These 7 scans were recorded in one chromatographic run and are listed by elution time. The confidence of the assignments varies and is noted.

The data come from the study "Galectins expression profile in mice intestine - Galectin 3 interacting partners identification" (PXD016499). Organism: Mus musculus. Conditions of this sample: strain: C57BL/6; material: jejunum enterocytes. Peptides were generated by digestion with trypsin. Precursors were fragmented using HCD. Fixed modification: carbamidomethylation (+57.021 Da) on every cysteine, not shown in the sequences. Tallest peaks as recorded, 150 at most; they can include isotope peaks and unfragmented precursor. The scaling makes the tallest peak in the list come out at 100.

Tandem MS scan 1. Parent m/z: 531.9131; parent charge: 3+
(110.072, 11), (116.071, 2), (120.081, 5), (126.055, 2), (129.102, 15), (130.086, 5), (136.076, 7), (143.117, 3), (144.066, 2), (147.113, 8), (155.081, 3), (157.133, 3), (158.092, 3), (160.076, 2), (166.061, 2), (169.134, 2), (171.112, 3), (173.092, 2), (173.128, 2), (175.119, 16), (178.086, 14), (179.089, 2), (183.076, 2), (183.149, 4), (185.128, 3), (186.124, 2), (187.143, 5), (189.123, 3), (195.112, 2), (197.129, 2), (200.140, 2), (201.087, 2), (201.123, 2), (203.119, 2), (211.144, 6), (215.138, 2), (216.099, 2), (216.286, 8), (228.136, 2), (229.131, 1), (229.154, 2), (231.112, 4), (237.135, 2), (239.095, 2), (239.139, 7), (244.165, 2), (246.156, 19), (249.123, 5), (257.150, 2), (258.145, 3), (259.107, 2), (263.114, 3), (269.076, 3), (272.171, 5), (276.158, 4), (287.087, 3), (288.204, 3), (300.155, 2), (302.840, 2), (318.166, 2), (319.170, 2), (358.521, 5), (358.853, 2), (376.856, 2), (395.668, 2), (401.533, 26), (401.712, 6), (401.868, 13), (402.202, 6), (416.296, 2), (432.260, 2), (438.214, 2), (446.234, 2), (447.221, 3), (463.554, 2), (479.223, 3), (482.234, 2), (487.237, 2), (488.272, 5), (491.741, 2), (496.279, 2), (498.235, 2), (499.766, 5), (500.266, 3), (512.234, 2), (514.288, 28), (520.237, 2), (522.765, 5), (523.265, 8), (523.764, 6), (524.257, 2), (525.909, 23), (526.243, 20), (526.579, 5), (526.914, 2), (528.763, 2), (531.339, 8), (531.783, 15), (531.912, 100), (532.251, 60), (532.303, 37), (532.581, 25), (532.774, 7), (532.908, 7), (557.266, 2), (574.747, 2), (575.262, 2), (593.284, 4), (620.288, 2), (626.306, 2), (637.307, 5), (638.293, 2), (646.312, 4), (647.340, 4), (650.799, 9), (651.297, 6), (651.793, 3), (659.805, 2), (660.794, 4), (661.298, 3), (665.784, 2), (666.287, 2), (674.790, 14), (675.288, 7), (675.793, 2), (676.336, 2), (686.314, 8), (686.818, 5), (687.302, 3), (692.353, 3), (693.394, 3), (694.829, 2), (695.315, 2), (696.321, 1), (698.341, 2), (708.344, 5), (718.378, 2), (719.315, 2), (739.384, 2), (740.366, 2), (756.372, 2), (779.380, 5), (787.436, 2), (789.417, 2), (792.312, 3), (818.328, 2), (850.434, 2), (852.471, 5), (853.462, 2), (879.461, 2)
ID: [Acetyl]-YADERDRAEAEAR [0.35] / another sequence or form [0.65]
What each peak is:
- imm(Y), 136.076
- y(1)-NH3, 158.092
- y(1), 175.119
- a(1), 178.086
- a(1) 13C, 179.089
- y(2)-NH3, 229.131
- y(2), 246.156
- a(2), 249.123
- b(2)-H2O, 259.107
- y(10) 3+, 401.533
- y(7) 2+, 401.712
- y(10) 3+ 13C, 401.868
- y(10) 3+ 13C2, 402.202
- y(4), 446.234
- y(12) 3+, 463.554
- precursor-H2O 3+, 525.909
- precursor-H2O 3+ 13C, 526.243
- precursor-H2O 3+ 13C2, 526.579
- precursor-H2O 3+ 13C3, 526.914
- y(9)-NH3 2+, 528.763
- precursor 3+, 531.912
- precursor 3+ 13C, 532.251
- precursor 3+ 13C2, 532.581
- y(5)-H2O, 557.266
- b(9) 2+, 574.747
- y(10)-NH3 2+, 593.284
- y(6), 646.312
- y(11)-NH3 2+, 650.799
- y(11)-NH3 2+ 13C, 651.297
- y(11)-NH3 2+ 13C2, 651.793
- b(11)-H2O 2+, 665.784
- b(11)-H2O 2+ 13C, 666.287
- b(11) 2+, 674.790
- b(11) 2+ 13C, 675.288
- b(11) 2+ 13C2, 675.793
- y(12)-NH3 2+, 686.314
- y(12)-NH3 2+ 13C, 686.818
- y(12) 2+, 694.829
- b(6), 792.312

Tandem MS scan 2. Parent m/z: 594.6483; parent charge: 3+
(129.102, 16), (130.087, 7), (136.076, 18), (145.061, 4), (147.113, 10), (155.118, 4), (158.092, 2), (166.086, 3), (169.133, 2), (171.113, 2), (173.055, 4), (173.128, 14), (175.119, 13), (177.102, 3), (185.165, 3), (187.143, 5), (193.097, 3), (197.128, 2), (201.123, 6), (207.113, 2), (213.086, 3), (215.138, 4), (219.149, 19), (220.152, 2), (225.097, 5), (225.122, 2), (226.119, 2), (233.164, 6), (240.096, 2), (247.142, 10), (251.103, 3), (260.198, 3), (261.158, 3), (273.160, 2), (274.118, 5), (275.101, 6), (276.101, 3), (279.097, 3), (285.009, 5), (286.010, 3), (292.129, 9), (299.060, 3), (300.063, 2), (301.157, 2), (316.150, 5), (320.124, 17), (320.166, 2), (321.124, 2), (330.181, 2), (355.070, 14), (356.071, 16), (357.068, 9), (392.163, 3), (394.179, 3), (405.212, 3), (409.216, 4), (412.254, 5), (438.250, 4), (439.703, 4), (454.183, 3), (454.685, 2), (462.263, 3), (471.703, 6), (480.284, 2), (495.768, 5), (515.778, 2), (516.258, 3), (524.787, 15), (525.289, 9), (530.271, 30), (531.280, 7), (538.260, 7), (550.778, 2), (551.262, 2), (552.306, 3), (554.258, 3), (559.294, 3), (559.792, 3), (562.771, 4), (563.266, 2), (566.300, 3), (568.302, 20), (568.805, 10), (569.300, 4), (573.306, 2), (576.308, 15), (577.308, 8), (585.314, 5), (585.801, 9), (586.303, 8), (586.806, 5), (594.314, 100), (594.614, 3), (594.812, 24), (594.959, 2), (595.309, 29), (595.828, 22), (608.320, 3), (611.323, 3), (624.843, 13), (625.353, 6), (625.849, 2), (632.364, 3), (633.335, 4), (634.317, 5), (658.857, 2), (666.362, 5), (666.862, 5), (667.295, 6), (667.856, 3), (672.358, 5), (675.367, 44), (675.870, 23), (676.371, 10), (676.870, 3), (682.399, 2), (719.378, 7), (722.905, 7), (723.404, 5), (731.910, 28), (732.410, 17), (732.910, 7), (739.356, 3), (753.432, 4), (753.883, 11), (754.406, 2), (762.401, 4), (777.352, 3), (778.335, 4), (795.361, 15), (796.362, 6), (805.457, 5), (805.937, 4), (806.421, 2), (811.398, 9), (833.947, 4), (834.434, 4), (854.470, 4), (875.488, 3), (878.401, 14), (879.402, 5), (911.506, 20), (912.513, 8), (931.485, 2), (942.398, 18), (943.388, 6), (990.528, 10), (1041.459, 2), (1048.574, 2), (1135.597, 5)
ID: N[Deamidated]GFLTISHGTANRPPAK [0.98]
Mods: deamidation on N1
Residues whose order the peaks leave open: G9-T10, N12-R13, P14-A16
What each peak is:
- y(1)-H2O, 129.102
- y(1)-NH3, 130.087
- a(2), 145.061
- y(1), 147.113
- b(2), 173.055
- y(2)-NH3, 201.123
- a(3), 292.129
- b(3), 320.124
- y(4), 412.254
- y(10)-H2O 2+, 515.778
- y(10) 2+, 524.787
- y(10) 2+ 13C, 525.289
- b(11) 2+, 550.778
- y(11)-H2O 2+, 559.294
- y(11)-NH3 2+, 559.792
- y(11) 2+, 568.302
- y(11) 2+ 13C, 568.805
- y(12) 2+, 624.843
- y(13)-H2O 2+, 666.362
- y(13)-H2O 2+ 13C, 666.862
- y(13) 2+, 675.367
- y(13) 2+ 13C, 675.870
- y(13) 2+ 13C2, 676.371
- y(13) 2+ 13C3, 676.870
- y(6), 682.399
- y(14)-H2O 2+, 722.905
- y(14)-H2O 2+ 13C, 723.404
- y(14) 2+, 731.910
- y(14) 2+ 13C, 732.410
- y(14) 2+ 13C2, 732.910
- y(7), 753.432
- y(16) 2+, 833.947
- y(9), 911.506
- y(9) 13C, 912.513
- y(11), 1135.597

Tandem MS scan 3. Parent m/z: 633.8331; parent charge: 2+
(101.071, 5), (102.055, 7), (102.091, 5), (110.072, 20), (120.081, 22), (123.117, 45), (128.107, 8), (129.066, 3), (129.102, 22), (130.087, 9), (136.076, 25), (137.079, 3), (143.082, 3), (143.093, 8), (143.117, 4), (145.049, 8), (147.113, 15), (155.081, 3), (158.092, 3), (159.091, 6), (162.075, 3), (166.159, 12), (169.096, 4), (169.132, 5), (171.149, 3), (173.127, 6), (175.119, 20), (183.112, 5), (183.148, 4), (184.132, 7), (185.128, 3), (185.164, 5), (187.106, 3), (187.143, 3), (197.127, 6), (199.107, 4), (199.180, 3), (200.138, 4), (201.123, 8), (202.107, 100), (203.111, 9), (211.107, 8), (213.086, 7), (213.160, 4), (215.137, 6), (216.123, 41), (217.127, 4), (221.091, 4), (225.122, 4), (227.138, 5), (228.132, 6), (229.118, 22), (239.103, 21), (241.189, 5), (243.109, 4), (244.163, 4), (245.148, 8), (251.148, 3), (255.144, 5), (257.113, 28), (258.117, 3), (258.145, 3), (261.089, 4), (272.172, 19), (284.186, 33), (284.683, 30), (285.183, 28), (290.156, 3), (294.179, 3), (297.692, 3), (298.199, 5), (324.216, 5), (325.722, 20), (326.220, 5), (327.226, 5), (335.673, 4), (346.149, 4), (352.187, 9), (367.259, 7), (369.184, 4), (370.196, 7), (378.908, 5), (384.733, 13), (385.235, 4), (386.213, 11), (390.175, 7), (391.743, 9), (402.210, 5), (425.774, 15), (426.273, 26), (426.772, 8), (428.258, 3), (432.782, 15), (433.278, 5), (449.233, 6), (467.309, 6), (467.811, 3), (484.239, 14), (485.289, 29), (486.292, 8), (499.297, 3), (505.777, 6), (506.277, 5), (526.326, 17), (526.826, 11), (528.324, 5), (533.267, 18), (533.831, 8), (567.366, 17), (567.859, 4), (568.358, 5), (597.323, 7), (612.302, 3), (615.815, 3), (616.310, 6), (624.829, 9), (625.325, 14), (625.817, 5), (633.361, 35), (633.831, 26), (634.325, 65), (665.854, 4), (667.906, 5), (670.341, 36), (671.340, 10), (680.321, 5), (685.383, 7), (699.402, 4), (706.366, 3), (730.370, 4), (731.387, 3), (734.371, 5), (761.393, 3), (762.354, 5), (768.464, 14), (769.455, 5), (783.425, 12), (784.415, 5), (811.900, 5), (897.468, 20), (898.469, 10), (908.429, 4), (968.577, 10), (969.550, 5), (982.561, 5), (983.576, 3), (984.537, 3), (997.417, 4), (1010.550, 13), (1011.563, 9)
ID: [Delta:H(2)C(2)]-ETLNLHFNPR [0.85] / another sequence or form [0.15]
Mods: an acetaldehyde adduct on the N-terminus
Residues whose order the peaks leave open: E1-T2
What each peak is:
- imm(E), 102.055
- imm(H), 110.072
- imm(F), 120.081
- y(1)-NH3, 158.092
- y(1), 175.119
- a(2), 229.118
- b(2)-H2O, 239.103
- y(2)-NH3, 255.144
- b(2), 257.113
- b(2) 13C, 258.117
- y(2), 272.172
- y(5) 2+, 335.673
- b(3)-H2O, 352.187
- y(3)-NH3, 369.184
- b(3), 370.196
- y(3), 386.213
- y(7) 2+, 449.233
- b(4), 484.239
- y(8) 2+, 505.777
- y(8) 2+ 13C, 506.277
- b(5), 597.323
- precursor-H2O 2+, 624.829
- precursor-NH3 2+, 625.325
- precursor 2+, 633.831
- y(5), 670.341
- y(5) 13C, 671.340
- b(6), 734.371
- y(6), 783.425
- y(7), 897.468
- y(7) 13C, 898.469
- y(8), 1010.550

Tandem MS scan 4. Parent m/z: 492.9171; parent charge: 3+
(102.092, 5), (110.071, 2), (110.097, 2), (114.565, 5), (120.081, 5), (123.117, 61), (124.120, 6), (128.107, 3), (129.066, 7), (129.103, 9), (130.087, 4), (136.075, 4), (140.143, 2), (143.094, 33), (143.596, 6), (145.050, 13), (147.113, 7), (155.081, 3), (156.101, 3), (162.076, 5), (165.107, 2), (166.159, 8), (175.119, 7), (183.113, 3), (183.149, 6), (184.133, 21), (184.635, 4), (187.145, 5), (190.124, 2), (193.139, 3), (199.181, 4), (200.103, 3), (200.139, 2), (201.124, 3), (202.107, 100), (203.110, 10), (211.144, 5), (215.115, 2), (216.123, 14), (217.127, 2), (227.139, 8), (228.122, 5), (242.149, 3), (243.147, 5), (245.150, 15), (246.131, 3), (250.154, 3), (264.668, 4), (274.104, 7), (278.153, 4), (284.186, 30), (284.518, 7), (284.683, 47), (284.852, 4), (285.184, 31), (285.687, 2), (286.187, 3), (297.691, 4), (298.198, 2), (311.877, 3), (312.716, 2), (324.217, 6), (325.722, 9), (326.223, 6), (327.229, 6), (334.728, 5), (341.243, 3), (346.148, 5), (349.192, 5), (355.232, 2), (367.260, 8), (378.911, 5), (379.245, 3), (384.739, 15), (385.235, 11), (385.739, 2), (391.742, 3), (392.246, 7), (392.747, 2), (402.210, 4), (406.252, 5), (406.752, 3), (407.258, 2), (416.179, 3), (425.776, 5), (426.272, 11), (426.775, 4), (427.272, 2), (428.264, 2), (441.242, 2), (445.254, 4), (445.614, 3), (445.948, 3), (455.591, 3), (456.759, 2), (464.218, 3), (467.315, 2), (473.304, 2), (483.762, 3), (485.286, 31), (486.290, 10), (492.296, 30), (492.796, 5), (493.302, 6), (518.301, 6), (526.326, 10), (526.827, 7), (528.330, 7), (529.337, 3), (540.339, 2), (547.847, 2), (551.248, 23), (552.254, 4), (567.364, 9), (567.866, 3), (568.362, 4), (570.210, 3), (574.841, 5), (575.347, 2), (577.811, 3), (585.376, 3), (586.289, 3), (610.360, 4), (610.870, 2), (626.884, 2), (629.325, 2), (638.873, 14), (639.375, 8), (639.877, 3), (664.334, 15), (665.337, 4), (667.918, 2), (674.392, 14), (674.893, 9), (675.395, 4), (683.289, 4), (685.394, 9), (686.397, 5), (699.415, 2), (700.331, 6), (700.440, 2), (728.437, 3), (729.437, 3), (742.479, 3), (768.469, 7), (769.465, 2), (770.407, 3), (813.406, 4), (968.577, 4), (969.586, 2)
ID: GDKDIGNIISDAMK [0.90]
Mods: none
Specificity: one end was not made by the enzyme
Residues whose order the peaks leave open: G1-D4, I5-G6
What each peak is:
- y(1)-H2O, 129.103
- y(1)-NH3, 130.087
- y(1), 147.113
- y(2), 278.153
- y(3), 349.192
- b(4), 416.179
- y(4), 464.218
- y(5), 551.248
- y(5) 13C, 552.254
- b(6), 586.289
- y(6), 664.334
- y(6) 13C, 665.337
- b(7)-NH3, 683.289
- b(7), 700.331
- b(8), 813.406

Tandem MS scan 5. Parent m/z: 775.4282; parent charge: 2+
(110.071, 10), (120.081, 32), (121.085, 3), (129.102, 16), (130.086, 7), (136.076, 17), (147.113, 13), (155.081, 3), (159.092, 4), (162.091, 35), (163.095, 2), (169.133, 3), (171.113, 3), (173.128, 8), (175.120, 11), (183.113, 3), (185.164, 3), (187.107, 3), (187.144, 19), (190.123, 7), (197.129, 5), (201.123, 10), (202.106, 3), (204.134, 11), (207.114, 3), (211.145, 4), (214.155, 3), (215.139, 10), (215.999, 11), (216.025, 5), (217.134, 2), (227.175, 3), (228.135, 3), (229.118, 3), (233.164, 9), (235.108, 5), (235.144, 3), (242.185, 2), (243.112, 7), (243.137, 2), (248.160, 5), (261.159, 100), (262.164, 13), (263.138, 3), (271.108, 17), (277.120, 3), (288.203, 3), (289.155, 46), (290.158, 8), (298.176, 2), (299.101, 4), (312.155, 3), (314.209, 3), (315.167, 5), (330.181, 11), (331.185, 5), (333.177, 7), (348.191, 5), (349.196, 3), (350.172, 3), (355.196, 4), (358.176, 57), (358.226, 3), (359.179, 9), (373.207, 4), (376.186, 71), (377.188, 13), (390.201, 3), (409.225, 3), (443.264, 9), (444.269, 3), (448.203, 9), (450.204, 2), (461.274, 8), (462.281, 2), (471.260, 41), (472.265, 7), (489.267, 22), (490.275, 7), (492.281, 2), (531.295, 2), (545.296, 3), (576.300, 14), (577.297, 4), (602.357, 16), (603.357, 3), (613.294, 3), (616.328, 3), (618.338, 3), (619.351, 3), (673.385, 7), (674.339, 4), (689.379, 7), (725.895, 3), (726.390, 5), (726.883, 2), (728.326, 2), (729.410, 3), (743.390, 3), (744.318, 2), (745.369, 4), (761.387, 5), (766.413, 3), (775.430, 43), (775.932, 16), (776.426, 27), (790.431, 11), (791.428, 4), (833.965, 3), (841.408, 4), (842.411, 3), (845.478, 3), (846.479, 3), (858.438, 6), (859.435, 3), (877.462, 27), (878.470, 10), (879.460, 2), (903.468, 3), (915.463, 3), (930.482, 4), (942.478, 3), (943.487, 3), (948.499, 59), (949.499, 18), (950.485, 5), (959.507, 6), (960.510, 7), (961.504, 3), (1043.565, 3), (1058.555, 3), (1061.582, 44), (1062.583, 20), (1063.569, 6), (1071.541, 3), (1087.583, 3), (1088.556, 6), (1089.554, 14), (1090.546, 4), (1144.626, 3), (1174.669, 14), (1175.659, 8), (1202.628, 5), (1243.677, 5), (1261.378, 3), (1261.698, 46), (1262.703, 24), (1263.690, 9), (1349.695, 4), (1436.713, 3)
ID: [Delta:H(2)C(2)]-VYSILASTLKDEGK [0.80] / another sequence or form [0.20]
What each peak is:
- y(1)-H2O, 129.102
- y(1)-NH3, 130.086
- imm(Y), 136.076
- y(1), 147.113
- int. SI-CO, 173.128
- int. SI-H2O, 183.113
- y(2)-NH3, 187.107
- int. TL-CO, 187.144
- int. TL-H2O, 197.129
- int. SI, 201.123
- y(2), 204.134
- int. TL, 215.139
- int. IL, 227.175
- int. LK, 242.185
- a(2), 261.159
- a(2) 13C, 262.164
- b(2), 289.155
- b(2) 13C, 290.158
- int. SIL, 314.209
- y(3)-H2O, 315.167
- y(3), 333.177
- a(3), 348.191
- a(3) 13C, 349.196
- b(3)-H2O, 358.176
- b(3)-H2O 13C, 359.179
- int. LAST, 373.207
- b(3), 376.186
- b(3) 13C, 377.188
- y(4), 448.203
- a(4), 461.274
- a(4) 13C, 462.281
- b(4)-H2O, 471.260
- b(4)-H2O 13C, 472.265
- b(4), 489.267
- b(4) 13C, 490.275
- y(10) 2+, 531.295
- y(5), 576.300
- b(5), 602.357
- b(5) 13C, 603.357
- b(6), 673.385
- y(6), 689.379
- precursor 2+, 775.430
- precursor 2+ 13C, 775.932
- precursor 2+ 13C2, 776.426
- y(7), 790.431
- y(7) 13C, 791.428
- y(8), 877.462
- y(8) 13C, 878.470
- y(9)-H2O, 930.482
- y(9), 948.499
- y(9) 13C, 949.499
- y(10)-H2O, 1043.565
- y(10), 1061.582
- y(10) 13C, 1062.583
- y(11), 1174.669
- y(12), 1261.698
- y(12) 13C, 1262.703

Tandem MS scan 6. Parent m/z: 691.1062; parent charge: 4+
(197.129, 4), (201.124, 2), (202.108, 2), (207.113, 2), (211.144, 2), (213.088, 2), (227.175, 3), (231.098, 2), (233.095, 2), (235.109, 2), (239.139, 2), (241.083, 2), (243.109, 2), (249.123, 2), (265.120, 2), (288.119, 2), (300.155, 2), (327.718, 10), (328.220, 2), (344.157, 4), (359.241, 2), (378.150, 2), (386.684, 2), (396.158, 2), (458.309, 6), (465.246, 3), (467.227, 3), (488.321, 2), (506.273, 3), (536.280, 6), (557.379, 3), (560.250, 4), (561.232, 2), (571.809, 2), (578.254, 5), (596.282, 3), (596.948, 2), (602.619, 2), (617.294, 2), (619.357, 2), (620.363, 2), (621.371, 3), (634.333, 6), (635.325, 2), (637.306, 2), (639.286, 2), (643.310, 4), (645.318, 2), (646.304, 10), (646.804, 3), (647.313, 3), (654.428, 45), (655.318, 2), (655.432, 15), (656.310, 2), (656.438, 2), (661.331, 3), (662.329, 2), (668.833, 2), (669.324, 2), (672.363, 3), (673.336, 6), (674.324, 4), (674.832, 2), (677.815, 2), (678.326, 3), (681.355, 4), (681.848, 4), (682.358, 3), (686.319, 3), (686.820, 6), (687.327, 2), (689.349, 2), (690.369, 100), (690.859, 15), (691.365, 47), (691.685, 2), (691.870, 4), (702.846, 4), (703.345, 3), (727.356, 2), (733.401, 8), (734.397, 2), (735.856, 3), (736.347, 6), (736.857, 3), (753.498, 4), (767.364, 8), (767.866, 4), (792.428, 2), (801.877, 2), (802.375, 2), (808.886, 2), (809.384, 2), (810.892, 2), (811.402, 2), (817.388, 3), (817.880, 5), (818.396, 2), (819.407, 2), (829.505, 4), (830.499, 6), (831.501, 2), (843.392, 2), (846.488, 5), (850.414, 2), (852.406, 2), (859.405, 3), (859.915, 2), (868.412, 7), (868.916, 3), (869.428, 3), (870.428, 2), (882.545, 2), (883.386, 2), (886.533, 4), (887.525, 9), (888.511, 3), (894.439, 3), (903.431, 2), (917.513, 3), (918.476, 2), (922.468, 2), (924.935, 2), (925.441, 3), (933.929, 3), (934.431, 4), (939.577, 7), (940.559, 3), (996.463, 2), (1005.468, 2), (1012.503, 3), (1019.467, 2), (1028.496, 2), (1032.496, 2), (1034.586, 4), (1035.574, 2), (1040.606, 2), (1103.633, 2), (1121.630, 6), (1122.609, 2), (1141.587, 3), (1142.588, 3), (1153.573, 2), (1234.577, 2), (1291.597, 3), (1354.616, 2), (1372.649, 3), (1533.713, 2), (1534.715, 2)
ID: [Acetyl]-KTFSHELSDFGLESTTGEVPVVAIR [0.55] / another sequence or form [0.45]
What each peak is:
- int. TGE, 288.119
- int. GLE, 300.155
- y(6) 2+, 327.718
- y(6) 2+ 13C, 328.220
- y(3), 359.241
- b(6) 2+, 386.684
- y(4), 458.309
- int. SHEL, 467.227
- y(5), 557.379
- b(11)-H2O 2+, 637.306
- b(11) 2+, 646.304
- b(11) 2+ 13C, 646.804
- y(6), 654.428
- y(6) 13C, 655.432
- y(6) 13C2, 656.438
- b(12) 2+, 702.846
- b(12) 2+ 13C, 703.345
- y(7), 753.498
- b(13) 2+, 767.364
- b(13) 2+ 13C, 767.866
- b(14)-H2O 2+, 801.877
- b(14)-H2O 2+ 13C, 802.375
- b(14) 2+, 810.892
- b(15)-H2O 2+, 852.406
- b(7)-NH3, 868.412
- y(8), 882.545
- b(16)-NH3 2+, 903.431
- y(9), 939.577
- b(18)-NH3 2+, 996.463
- y(10), 1040.606
- b(10), 1234.577
- b(11), 1291.597
- b(13), 1533.713
- b(13) 13C, 1534.715

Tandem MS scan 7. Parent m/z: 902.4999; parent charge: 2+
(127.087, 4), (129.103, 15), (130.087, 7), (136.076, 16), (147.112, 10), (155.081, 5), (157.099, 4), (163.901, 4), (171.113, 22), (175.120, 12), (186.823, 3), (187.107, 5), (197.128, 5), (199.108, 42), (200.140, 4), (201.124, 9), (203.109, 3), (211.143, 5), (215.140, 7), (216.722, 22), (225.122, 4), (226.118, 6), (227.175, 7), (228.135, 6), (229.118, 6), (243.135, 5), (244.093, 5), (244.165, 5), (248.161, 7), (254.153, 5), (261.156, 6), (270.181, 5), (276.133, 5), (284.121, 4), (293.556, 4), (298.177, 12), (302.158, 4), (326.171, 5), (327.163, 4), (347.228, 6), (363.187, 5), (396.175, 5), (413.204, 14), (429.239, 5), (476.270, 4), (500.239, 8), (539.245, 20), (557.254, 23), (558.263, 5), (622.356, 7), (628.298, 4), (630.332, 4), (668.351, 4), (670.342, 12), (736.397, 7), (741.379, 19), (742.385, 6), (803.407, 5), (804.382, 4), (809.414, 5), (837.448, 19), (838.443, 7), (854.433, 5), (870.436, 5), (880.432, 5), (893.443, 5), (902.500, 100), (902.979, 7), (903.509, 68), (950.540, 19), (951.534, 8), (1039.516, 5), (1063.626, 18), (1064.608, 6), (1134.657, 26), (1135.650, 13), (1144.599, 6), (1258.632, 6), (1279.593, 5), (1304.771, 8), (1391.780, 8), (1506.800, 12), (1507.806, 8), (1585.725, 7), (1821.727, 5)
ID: [Delta:H(2)C(2)]-TAVDSGIALLTNFQVTK [0.90]
Mods: an acetaldehyde adduct on the N-terminus
Residues whose order the peaks leave open: T1-A2, F13-Q14
What each peak is:
- y(1)-H2O, 129.103
- y(1)-NH3, 130.087
- y(1), 147.112
- a(2), 171.113
- int. LT-H2O, 197.128
- b(2), 199.108
- int. QV-CO, 200.140
- int. VT, 201.124
- int. LT, 215.140
- int. LL, 227.175
- int. QV, 228.135
- y(2), 248.161
- a(3), 270.181
- int. FQ, 276.133
- b(3), 298.177
- y(3), 347.228
- b(4), 413.204
- b(5), 500.239
- b(6)-H2O, 539.245
- b(6), 557.254
- b(6) 13C, 558.263
- y(5), 622.356
- b(7), 670.342
- y(6), 736.397
- b(8), 741.379
- b(8) 13C, 742.385
- y(7), 837.448
- precursor 2+, 902.500
- y(8), 950.540
- y(9), 1063.626
- y(10), 1134.657
- y(12), 1304.771
- y(13), 1391.780
- y(14), 1506.800
- y(14) 13C, 1507.806